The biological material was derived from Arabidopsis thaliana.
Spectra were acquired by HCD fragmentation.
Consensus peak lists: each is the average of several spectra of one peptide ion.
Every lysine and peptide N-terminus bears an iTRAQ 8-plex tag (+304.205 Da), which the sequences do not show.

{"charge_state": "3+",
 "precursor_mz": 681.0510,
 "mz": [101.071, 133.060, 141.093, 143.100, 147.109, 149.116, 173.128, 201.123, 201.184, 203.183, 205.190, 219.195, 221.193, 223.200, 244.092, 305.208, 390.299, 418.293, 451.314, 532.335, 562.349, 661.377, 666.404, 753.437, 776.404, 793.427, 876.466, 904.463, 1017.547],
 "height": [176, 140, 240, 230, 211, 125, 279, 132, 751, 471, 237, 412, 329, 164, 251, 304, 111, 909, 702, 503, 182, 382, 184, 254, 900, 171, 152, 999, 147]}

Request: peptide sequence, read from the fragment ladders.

Precursor (3+) at m/z 681.0510: neutral mass 2040.131 Da.

y series, reading in from the C-terminus, initial value water plus a proton (19.018):
y1 451.314: +432.296 = K(+304.21)
y3 666.404: +215.090 = tentatively N + T, or Q + S, order unknown
y4 753.437: +87.033 = S
Beyond the last y ion, up to the whole peptide (MH+): 1287.70 = a gap of unknown composition

The b ions, taken from the N-terminus, build up from a proton (1.007):
b1 418.293: +417.286 = L/I with the terminal +304.21
b2 532.335: +114.042 = N
b3 661.377: +129.042 = E
b4 776.404: +115.027 = D
b5 904.463: +128.059 = Q
b6 1017.547: +113.084 = L/I

Joining the ladders at b 1017.547 and y 753.437: 271.16 = a gap of unknown composition

From these steps alone: LNEDQL[271.16]S[215.090]K. Read L as L or I.

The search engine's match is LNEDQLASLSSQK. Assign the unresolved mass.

The gap of 271.16 is ASL, calculated 271.153.
The gap of 215.090 is SQ, calculated 215.091.
Peptide mass: 2040.131 Da (calculated).

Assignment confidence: confident
Identified fragments: y1 +K = 451.314 | y3 +SQ = 666.404 | y4 +S = 753.437 | b1 +L = 418.293 | b2 +N = 532.335 | b3 +E = 661.377 | b4 +D = 776.404 | b5 +Q = 904.463 | b6 +L = 1017.547 | y2-NH3 = 562.349 | a1 = 390.299 | a5 = 876.466 | int SL-CO = 173.128 | int SL = 201.123 | int NE = 244.092 | Q immonium = 101.071 | whole tag = 305.208